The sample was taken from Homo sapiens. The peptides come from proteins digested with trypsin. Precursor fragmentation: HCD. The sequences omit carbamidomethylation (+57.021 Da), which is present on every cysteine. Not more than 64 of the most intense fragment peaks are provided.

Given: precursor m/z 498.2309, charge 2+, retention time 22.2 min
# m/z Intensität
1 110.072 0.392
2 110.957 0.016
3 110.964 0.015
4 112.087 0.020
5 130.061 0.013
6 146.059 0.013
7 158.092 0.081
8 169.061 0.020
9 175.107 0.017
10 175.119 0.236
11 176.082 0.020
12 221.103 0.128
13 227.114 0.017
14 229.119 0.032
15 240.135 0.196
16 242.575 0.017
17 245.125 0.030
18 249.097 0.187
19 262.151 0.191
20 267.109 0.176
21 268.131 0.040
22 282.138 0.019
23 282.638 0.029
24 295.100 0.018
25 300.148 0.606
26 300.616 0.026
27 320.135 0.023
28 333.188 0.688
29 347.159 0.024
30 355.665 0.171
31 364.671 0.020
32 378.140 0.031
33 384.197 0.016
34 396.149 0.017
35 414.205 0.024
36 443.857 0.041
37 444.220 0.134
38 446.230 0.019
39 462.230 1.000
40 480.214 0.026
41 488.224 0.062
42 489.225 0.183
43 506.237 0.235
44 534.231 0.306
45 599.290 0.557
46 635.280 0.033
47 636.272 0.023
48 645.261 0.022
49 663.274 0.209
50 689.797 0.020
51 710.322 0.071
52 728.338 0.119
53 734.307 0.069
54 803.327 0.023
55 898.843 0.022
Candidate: (-17.03)-QGVEHEASR
Est. probability: 0.99
Calculated monoisotopic mass: 994.4468 Da
Precursor error: +0.4 ppm
Explained intensity: 91%
Bonds covered: 7 of 8
Source protein: Ly6/PLAUR domain-containing protein 3 (LYPD3, O95274)
Protein positions: 282-290
Organism: Homo sapiens
Identified fragments: 462.230 -> y4, 333.188 -> y3, 300.148 -> y5^2, 599.290 -> y5, 110.072 -> immonium H, 534.231 -> b5, 175.119 -> y1, 506.237 -> a5, 663.274 -> b6, 240.135 -> a3, 262.151 -> y2, 249.097 -> internal EH-18, 489.225 -> p-18^2, 267.109 -> internal EH, 355.665 -> y6-18^2, 444.220 -> y4-18, 728.338 -> y6, 158.092 -> y1-17, 710.322 -> y6-18, 734.307 -> b7, 268.131 -> b3, 635.280 -> a6, 229.119 -> internal VE, 378.140 -> internal EHE-18, 245.125 -> y2-17, 414.205 -> y7^2, 803.327 -> b8-18, 645.261 -> b6-18, 169.061 -> b2, 112.087 -> immonium R-17, 364.671 -> y6^2, 396.149 -> internal EHE